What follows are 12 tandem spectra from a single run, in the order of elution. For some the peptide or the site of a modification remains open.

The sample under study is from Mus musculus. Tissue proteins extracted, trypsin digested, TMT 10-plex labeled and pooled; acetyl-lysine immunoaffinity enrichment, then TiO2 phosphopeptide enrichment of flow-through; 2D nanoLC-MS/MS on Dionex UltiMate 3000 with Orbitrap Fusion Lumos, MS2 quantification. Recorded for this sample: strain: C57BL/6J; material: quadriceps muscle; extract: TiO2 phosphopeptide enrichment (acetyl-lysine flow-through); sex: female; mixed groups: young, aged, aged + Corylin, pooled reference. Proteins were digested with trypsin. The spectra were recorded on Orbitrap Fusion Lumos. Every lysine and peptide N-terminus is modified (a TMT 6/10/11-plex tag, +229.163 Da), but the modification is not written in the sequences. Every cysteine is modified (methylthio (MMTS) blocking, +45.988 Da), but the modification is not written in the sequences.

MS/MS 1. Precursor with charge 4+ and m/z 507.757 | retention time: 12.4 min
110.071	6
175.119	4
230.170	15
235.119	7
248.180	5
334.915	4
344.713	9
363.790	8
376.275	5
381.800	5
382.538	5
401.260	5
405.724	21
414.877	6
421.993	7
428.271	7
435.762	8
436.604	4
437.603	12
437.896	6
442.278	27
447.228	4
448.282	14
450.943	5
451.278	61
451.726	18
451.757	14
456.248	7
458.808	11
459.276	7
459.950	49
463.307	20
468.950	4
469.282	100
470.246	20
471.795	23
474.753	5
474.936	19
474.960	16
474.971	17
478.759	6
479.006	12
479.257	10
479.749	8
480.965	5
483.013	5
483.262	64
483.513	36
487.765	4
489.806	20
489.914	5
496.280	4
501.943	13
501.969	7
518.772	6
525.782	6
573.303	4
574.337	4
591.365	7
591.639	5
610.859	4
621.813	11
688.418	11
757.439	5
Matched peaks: [(110.071, "H immonium"), (230.170, "intact tag"), (344.713, "y4++"), (376.275, "y1"), (405.724, "b5++"), (463.307, "y2"), (470.246, "b6++"), (483.262, "prec-H3PO4++++"), (483.513, "prec-H3PO4++++ iso1"), (496.280, "y7-H3PO4++"), (518.772, "b7++"), (574.337, "y3-NH3"), (591.365, "y3"), (621.813, "b9-H3PO4++"), (688.418, "y4"), (757.439, "y5-H3PO4")]
Peptide candidates:
1. RAHTDEPHS(+79.97)PQSK | firm, 99%
Elemental formula: C77[13C]8H137N24[15N]2O29P
Calculated monoisotopic mass: 2026.9991 Da
Explained intensity: 29%
Bonds covered: 7 of 12
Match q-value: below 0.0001

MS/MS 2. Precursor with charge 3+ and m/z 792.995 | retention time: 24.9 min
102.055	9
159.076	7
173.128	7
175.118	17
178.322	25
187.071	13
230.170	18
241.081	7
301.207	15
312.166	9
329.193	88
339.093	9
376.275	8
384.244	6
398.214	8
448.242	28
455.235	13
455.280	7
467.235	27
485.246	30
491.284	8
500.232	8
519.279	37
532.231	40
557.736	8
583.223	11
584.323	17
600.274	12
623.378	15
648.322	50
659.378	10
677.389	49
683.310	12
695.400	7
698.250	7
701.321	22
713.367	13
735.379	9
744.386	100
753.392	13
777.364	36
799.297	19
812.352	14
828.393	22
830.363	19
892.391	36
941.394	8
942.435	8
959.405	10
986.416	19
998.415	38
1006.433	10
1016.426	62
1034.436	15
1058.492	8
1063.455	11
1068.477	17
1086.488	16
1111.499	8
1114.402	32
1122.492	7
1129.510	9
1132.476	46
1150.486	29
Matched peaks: [(102.055, "E immonium"), (159.076, "internal GE-CO"), (175.118, "y1"), (187.071, "internal GE"), (230.170, "intact tag"), (301.207, "b1"), (312.166, "y3-NH3"), (329.193, "y3"), (384.244, "b2-CH4SO"), (398.214, "y4-H3PO4"), (448.242, "b2"), (455.280, "b3-CH4SO"), (485.246, "y5-H3PO4"), (491.284, "a3"), (519.279, "b3"), (583.223, "y5"), (584.323, "b4-CH4SO"), (600.274, "y6-H3PO4"), (648.322, "b4"), (698.250, "y6"), (701.321, "y7-H3PO4"), (713.367, "b5-CH4SO"), (777.364, "b5"), (799.297, "y7"), (828.393, "b6-CH4SO"), (830.363, "y8-H3PO4"), (892.391, "b6"), (942.435, "b7-CH4SO"), (959.405, "y9-H3PO4"), (1006.433, "b7"), (1016.426, "y10-H3PO4"), (1063.455, "b8"), (1086.488, "b9-CH4SO"), (1114.402, "y10"), (1122.492, "a9"), (1129.510, "y11-H3PO4"), (1132.476, "b9-H2O"), (1150.486, "b9")]
Peptide candidates:
1. AM(+15.99)AEEDNGSIGEETDSS(+79.97)PGR | good, 95%
Elemental formula: C87[13C]4H147N25[15N]O44PS
Calculated monoisotopic mass: 2375.9627 Da
Explained intensity: 62%
Bonds covered: 15 of 19
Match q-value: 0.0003

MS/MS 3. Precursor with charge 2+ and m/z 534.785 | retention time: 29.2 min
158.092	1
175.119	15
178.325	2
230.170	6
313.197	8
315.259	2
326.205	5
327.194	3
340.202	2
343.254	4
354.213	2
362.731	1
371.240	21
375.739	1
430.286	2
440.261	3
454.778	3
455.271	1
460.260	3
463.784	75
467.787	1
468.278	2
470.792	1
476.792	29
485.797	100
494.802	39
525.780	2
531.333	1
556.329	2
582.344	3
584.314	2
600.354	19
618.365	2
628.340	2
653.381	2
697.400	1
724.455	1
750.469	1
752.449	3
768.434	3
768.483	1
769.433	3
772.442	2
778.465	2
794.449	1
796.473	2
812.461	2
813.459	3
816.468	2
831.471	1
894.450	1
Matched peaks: [(158.092, "y1-NH3"), (175.119, "y1"), (230.170, "intact tag"), (315.259, "a1"), (343.254, "b1"), (354.213, "y3-NH3"), (371.240, "y3"), (430.286, "b2"), (440.261, "y4-H3PO4"), (485.797, "prec-H3PO4++"), (525.780, "prec-H2O++"), (531.333, "b3"), (600.354, "b4-H3PO4"), (628.340, "y6-H3PO4"), (697.400, "b5-H3PO4"), (796.473, "b6-H3PO4"), (894.450, "b6")]
Peptide candidates:
1. LSTS(+79.97)PVR | firm, 99%
Elemental formula: C40[13C]4H79N11[15N]O16P
Calculated monoisotopic mass: 1067.5579 Da
Explained intensity: 47%
Bonds covered: 5 of 6
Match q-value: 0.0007

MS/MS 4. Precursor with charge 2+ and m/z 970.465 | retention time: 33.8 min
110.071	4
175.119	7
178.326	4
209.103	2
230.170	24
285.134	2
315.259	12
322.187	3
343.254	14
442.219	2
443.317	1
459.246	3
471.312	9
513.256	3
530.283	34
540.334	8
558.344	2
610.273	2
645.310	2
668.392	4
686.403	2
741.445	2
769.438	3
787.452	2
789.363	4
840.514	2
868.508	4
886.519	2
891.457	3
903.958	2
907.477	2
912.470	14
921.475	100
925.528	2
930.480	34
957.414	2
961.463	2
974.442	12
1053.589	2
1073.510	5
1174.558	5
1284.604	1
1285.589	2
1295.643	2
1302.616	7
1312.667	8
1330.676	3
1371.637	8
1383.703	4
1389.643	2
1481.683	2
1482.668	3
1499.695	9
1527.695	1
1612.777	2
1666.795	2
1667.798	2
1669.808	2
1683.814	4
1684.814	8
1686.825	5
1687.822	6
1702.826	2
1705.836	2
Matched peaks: [(110.071, "H immonium"), (175.119, "y1"), (209.103, "internal AH"), (230.170, "intact tag"), (285.134, "internal HF"), (315.259, "a1"), (322.187, "y2"), (343.254, "b1"), (442.219, "y3-NH3"), (443.317, "a2"), (459.246, "y3"), (471.312, "b2"), (513.256, "y4-NH3"), (530.283, "y4"), (540.334, "b3-H3PO4"), (645.310, "y5"), (668.392, "b4-H3PO4"), (769.438, "b5-H3PO4"), (789.363, "y7"), (868.508, "b6-H3PO4"), (921.475, "prec-H3PO4++"), (925.528, "b7-H3PO4"), (957.414, "y9-NH3"), (961.463, "prec-H2O++"), (974.442, "y9"), (1053.589, "b8-H3PO4"), (1073.510, "y10"), (1174.558, "y11"), (1284.604, "y12-H2O"), (1285.589, "y12-NH3"), (1302.616, "y12"), (1312.667, "b11-H3PO4"), (1371.637, "y13-H3PO4"), (1383.703, "b12-H3PO4"), (1481.683, "b12"), (1499.695, "y14-H3PO4")]
Peptide candidates:
1. IQS(+79.97)QTVGQGSDAHFR | firm, 98%
Elemental formula: C76[13C]4H128N24[15N]O29P
Calculated monoisotopic mass: 1938.9152 Da
Explained intensity: 73%
Bonds covered: 12 of 14
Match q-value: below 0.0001

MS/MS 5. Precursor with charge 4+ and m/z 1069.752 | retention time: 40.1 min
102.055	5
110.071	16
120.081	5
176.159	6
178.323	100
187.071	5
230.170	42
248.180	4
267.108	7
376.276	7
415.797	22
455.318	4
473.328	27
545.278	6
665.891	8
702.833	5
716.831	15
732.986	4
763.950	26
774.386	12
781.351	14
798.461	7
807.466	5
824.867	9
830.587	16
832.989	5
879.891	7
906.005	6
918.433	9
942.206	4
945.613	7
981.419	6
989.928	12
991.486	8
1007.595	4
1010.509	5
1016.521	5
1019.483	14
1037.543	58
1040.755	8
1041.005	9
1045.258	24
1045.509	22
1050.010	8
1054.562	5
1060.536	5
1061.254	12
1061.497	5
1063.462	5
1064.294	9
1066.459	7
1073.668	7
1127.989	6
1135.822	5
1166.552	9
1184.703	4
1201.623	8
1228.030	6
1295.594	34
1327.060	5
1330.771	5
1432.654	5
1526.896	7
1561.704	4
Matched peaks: [(102.055, "E immonium"), (110.071, "H immonium"), (120.081, "F immonium"), (187.071, "internal GE"), (230.170, "intact tag"), (267.108, "internal EH"), (376.276, "y1"), (415.797, "y3++"), (455.318, "y2-H2O"), (473.328, "y2"), (545.278, "b3"), (665.891, "y7++"), (716.831, "b11++"), (763.950, "y9++"), (774.386, "b5"), (781.351, "b12++"), (798.461, "y10-H3PO4++"), (824.867, "b13++"), (830.587, "y3"), (879.891, "b14-H2O++"), (906.005, "y12-H3PO4++"), (918.433, "b7"), (945.613, "y4"), (981.419, "b16-NH3++"), (989.928, "b16++"), (991.486, "a8"), (1019.483, "b8"), (1045.258, "prec-H3PO4++++"), (1045.509, "prec-H3PO4++++ iso1"), (1063.462, "b17++"), (1073.668, "y5"), (1166.552, "b9"), (1184.703, "y6-H2O"), (1201.623, "y17-H3PO4++"), (1228.030, "b20++"), (1295.594, "b10"), (1330.771, "y7"), (1432.654, "b11"), (1526.896, "y9"), (1561.704, "b12")]
Peptide candidates:
1. EGETQSGTFEHESQSDFQNSQS(+79.97)PVQEQDKPK | good, 95%
Elemental formula: C169[13C]12H279N45[15N]3O69P
Calculated monoisotopic mass: 4274.9850 Da
Explained intensity: 62%
Bonds covered: 19 of 30
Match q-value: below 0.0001

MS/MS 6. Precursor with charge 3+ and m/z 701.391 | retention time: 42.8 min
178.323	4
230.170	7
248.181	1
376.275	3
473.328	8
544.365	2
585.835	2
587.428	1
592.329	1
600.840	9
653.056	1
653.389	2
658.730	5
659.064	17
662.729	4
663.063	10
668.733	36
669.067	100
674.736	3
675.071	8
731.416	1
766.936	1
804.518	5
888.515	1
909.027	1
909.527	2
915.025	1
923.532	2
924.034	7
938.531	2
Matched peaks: [(230.170, "intact tag"), (376.275, "y1"), (473.328, "y2"), (544.365, "y3"), (587.428, "b1"), (600.840, "b7-H3PO4++"), (668.733, "prec-H3PO4+++"), (804.518, "y5")]
Peptide candidates:
1. KSS(+79.97)REGDFLAPK | tentative, 45%
2. KS(+79.97)SREGDFLAPK | tentative, 45%

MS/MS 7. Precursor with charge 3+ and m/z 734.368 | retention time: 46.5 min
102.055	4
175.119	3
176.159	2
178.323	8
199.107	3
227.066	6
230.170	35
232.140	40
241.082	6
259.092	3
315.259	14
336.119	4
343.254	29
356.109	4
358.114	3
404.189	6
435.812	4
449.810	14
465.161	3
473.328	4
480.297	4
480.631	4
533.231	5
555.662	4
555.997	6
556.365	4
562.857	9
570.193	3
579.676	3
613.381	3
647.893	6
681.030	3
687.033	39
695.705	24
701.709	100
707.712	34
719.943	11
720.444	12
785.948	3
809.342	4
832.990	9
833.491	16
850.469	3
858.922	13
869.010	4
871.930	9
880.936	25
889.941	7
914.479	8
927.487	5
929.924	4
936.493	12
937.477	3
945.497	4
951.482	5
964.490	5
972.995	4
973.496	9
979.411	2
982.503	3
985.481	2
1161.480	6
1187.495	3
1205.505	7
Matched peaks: [(102.055, "E immonium"), (175.119, "y1"), (199.107, "internal PT"), (230.170, "intact tag"), (232.140, "y2"), (241.082, "internal EE-H2O"), (259.092, "internal EE"), (315.259, "a1"), (343.254, "b1"), (404.189, "y4"), (449.810, "b4++"), (533.231, "y5"), (556.365, "internal PTK"), (562.857, "b6++"), (613.381, "b7++"), (647.893, "b8-H3PO4++"), (701.709, "prec-H3PO4+++"), (785.948, "b10-H3PO4++"), (809.342, "y7"), (850.469, "b11-H3PO4++"), (880.936, "y14-H3PO4++"), (929.924, "y14++"), (936.493, "b13-H3PO4++"), (979.411, "y9-H3PO4"), (985.481, "b13++"), (1205.505, "y11-H3PO4")]
Peptide candidates:
1. LPTKPETS(+79.97)FEEGDGR | good, 95%
2. LPTKPET(+79.97)SFEEGDGR | speculative, 5%
Elemental formula: C87[13C]8H152N21[15N]2O34P
Calculated monoisotopic mass: 2200.0819 Da
Explained intensity: 54%
Bonds covered: 9 of 14
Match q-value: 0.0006

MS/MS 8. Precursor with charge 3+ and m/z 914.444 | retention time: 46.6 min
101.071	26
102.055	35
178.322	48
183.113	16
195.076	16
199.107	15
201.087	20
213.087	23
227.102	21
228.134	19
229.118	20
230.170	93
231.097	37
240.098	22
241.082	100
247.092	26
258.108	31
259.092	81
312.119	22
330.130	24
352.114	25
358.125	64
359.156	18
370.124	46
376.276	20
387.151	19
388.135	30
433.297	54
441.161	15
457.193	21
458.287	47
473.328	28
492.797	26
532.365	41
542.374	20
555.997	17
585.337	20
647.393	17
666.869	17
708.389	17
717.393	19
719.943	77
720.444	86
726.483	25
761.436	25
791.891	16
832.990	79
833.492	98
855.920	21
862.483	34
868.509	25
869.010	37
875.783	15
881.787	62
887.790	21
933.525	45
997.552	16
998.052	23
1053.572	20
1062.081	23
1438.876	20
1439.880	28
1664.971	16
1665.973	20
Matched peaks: [(101.071, "Q immonium"), (230.170, "intact tag"), (376.276, "y1"), (433.297, "y2"), (458.287, "b5++"), (492.797, "b6-H3PO4++"), (532.365, "y3"), (585.337, "b8-H3PO4++"), (647.393, "y4"), (666.869, "b9-H3PO4++"), (717.393, "b10-H3PO4++"), (761.436, "y5"), (791.891, "b11-H3PO4++"), (855.920, "b12-H3PO4++"), (862.483, "y6"), (881.787, "prec-H3PO4+++"), (933.525, "y7")]
Peptide candidates:
1. VGKGDS(+79.97)GQYTCQATNDVGK | firm, 99%
Elemental formula: C103[13C]12H189N27[15N]3O40PS2
Calculated monoisotopic mass: 2740.3170 Da
Explained intensity: 28%
Bonds covered: 8 of 18

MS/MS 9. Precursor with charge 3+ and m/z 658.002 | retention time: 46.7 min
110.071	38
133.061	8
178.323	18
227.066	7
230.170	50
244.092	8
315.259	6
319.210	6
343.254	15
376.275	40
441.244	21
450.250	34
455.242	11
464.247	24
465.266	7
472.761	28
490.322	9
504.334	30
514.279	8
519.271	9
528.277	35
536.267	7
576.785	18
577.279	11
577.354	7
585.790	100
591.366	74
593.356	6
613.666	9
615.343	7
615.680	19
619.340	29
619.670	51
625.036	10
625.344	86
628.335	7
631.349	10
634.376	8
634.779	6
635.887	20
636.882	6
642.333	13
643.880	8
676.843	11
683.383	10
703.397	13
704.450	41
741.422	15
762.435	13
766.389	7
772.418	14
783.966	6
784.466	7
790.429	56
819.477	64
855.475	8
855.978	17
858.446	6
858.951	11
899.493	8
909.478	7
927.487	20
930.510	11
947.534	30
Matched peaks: [(110.071, "H immonium"), (230.170, "intact tag"), (244.092, "internal QD"), (315.259, "a1"), (343.254, "b1"), (376.275, "y1"), (464.247, "b7-H3PO4++"), (465.266, "y6-H2O++"), (490.322, "b2"), (504.334, "y2"), (528.277, "b8-H3PO4++"), (577.354, "b3"), (585.790, "b9-H3PO4++"), (591.366, "y3"), (625.344, "prec-H3PO4+++"), (634.376, "b4"), (634.779, "b9++"), (642.333, "b10-H3PO4++"), (703.397, "b5-H3PO4"), (704.450, "y4"), (766.389, "y12-H3PO4++"), (790.429, "b6-H3PO4"), (819.477, "y5"), (927.487, "b7-H3PO4"), (930.510, "y6-NH3"), (947.534, "y6")]
Peptide candidates:
1. IFSGS(+79.97)SHQDLSQK | fair, 70%
2. IFSGSS(+79.97)HQDLSQK | speculative, 25%

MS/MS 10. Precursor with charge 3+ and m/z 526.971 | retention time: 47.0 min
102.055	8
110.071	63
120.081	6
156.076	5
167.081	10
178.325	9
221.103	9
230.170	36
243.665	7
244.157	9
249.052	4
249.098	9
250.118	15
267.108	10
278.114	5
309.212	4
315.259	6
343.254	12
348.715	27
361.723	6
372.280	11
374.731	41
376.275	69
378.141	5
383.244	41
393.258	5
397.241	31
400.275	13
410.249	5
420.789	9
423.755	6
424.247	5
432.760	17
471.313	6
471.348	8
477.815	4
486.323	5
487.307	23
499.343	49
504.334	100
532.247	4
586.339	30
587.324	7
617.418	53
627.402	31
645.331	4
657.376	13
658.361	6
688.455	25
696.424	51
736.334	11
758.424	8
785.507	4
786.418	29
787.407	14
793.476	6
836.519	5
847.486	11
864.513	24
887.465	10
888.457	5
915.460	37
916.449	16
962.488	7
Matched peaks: [(230.170, "intact tag"), (244.157, "y2-NH3++"), (309.212, "y3++"), (315.259, "a1"), (343.254, "b1"), (372.280, "a2"), (376.275, "y1"), (393.258, "y5++"), (400.275, "b2"), (471.348, "a3"), (486.323, "y2-H2O"), (487.307, "y2-NH3"), (499.343, "b3"), (504.334, "y2"), (617.418, "y3"), (627.402, "b4"), (688.455, "y4"), (696.424, "b5-H3PO4"), (785.507, "y5"), (793.476, "b6-H3PO4"), (864.513, "b7-H3PO4"), (962.488, "b7")]
Peptide candidates:
1. LGVQS(+79.97)PALQK | firm, 99%
Elemental formula: C62[13C]8H122N15[15N]2O21P
Calculated monoisotopic mass: 1577.8948 Da
Explained intensity: 49%
Bonds covered: 9 of 9
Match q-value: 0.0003

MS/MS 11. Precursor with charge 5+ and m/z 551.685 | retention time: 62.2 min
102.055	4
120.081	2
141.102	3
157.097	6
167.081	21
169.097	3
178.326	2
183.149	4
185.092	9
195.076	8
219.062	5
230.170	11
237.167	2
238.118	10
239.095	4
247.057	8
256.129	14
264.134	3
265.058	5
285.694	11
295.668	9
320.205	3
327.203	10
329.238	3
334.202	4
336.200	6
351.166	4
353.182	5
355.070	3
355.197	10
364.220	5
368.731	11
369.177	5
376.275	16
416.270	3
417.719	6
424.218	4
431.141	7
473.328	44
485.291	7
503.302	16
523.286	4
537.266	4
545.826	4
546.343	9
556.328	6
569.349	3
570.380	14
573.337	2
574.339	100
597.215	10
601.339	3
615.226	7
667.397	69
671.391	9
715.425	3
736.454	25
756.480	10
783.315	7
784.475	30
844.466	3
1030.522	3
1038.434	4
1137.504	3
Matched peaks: [(141.102, "internal AP-CO"), (157.097, "internal PS-CO"), (167.081, "internal PS-H2O"), (169.097, "internal AP"), (185.092, "internal PS"), (219.062, "internal PC-CO"), (230.170, "intact tag"), (237.167, "y2++"), (238.118, "internal SAP-H2O"), (247.057, "internal PC"), (256.129, "internal SAP"), (265.058, "internal PS(+79.97)"), (285.694, "y3++"), (320.205, "y4-H3PO4++"), (329.238, "b1"), (353.182, "internal PSPA"), (355.197, "internal PSAV"), (368.731, "y5-H3PO4++"), (369.177, "internal PSPS"), (376.275, "y1"), (416.270, "b2"), (417.719, "y5++"), (424.218, "internal PAPSA"), (431.141, "internal PCPS"), (473.328, "y2"), (485.291, "b3-H2O"), (503.302, "b3"), (523.286, "internal PAPSAV"), (537.266, "internal PSPSPA"), (545.826, "y9-H3PO4++"), (546.343, "a4"), (556.328, "b4-H2O"), (570.380, "y3"), (574.339, "b4"), (615.226, "internal PCPSPS"), (671.391, "b5"), (736.454, "y5-H3PO4"), (756.480, "a6"), (784.475, "b6"), (1030.522, "b8")]
Peptide candidates:
1. VSSAPIPCPSPSPAPSAVPS(+79.97)PPK | firm, 99%
Elemental formula: C114[13C]8H199N26[15N]2O37PS2
Calculated monoisotopic mass: 2753.3939 Da
Explained intensity: 73%
Bonds covered: 11 of 22
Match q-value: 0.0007

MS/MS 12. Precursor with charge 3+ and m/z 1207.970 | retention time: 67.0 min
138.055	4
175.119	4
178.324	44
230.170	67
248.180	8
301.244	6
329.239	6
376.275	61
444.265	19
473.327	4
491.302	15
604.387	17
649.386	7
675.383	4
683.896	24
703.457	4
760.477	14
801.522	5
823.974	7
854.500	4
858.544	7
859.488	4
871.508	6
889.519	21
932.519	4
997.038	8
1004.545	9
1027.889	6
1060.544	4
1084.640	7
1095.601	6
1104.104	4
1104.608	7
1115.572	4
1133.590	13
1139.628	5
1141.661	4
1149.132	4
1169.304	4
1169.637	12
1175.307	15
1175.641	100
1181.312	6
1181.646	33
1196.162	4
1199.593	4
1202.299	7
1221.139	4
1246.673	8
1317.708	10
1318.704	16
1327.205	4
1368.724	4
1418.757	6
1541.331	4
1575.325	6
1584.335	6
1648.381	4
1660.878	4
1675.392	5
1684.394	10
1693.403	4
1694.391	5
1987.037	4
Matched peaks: [(230.170, "intact tag"), (301.244, "a1"), (329.239, "b1"), (376.275, "y1"), (444.265, "b2"), (491.302, "y2"), (604.387, "y3"), (649.386, "b8++"), (683.896, "b9-H3PO4++"), (703.457, "y4"), (760.477, "y5"), (801.522, "b3"), (858.544, "b4"), (871.508, "y6-H2O"), (889.519, "y6"), (932.519, "b14-H3PO4++"), (997.038, "b15-H3PO4++"), (1004.545, "y7"), (1084.640, "b6"), (1104.104, "b17-H3PO4++"), (1104.608, "b17-H3PO4++ iso1"), (1115.572, "y8-H2O"), (1133.590, "y8"), (1139.628, "b18-H3PO4++"), (1141.661, "b7"), (1175.307, "prec-H3PO4+++"), (1196.162, "b19-H3PO4++"), (1202.299, "prec-NH3+++"), (1246.673, "y9"), (1317.708, "y10"), (1418.757, "y11"), (1660.878, "y13")]
Peptide candidates:
1. VDKGPEGRS(+79.97)PLSAEELTAIEDEGVLDK | firm, 98%
Elemental formula: C145[13C]12H261N35[15N]3O56P
Calculated monoisotopic mass: 3620.8795 Da
Explained intensity: 54%
Bonds covered: 19 of 26
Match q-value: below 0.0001